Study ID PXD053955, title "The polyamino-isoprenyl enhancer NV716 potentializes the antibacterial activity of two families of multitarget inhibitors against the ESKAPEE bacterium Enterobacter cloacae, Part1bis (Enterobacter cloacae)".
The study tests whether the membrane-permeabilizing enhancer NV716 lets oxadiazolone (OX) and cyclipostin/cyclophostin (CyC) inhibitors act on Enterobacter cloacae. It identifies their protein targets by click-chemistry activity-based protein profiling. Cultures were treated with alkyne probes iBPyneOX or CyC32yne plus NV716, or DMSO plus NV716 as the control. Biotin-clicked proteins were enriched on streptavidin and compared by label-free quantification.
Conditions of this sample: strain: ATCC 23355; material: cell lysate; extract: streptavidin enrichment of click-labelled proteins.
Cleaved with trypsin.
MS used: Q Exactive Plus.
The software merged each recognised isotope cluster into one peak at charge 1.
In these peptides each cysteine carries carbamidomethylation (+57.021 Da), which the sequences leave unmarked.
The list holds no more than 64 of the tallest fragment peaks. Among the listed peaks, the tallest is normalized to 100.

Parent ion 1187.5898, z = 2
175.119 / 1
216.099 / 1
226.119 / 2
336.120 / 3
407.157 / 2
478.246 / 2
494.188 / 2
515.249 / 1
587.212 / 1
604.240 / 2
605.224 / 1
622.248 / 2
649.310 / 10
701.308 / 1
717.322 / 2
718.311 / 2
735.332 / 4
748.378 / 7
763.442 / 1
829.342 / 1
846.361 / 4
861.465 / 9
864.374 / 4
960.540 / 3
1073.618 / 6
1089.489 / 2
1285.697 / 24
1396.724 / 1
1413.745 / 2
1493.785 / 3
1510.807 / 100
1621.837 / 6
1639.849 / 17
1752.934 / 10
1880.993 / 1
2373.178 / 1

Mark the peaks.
{"y1 +R": 175.119, "y4 +AMT": 478.246, "y6 +GN": 649.310, "y7 +V": 748.378, "y8 +I": 861.465, "y9 +V": 960.540, "y10 +L": 1073.618, "y12 +PD": 1285.697, "y13 +Q": 1413.745, "y14 +P": 1510.807, "y15 +E": 1639.849, "y16 +L": 1752.934, "y17 +Q": 1880.993, "b3 +GYD": 336.120, "b4 +A": 407.157, "b5 +S": 494.188, "b6 +Q": 622.248, "b7 +L": 735.332, "b8 +E": 864.374, "b10 +PQ": 1089.489, "y13-NH3": 1396.724, "y14-NH3": 1493.785, "y15-H2O": 1621.837, "b6-H2O": 604.240, "b6-NH3": 605.224, "b7-H2O": 717.322, "b7-NH3": 718.311, "b8-H2O": 846.361, "int. SQ": 216.099, "int. PQ": 226.119}

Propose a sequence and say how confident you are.
GYDASQLEPQPDLVIVGNAMTR
Posterior probability: 0.99

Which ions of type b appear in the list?
b3, b4, b5, b6, b7, b8 and b10.

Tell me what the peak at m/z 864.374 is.
Identity of m/z 864.374: b8 - the first 8 residues (GYDASQLE), charge 1+.

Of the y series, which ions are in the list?
y1, y4, y6, y7, y8, y9, y10, y12, y13, y14, y15, y16 and y17.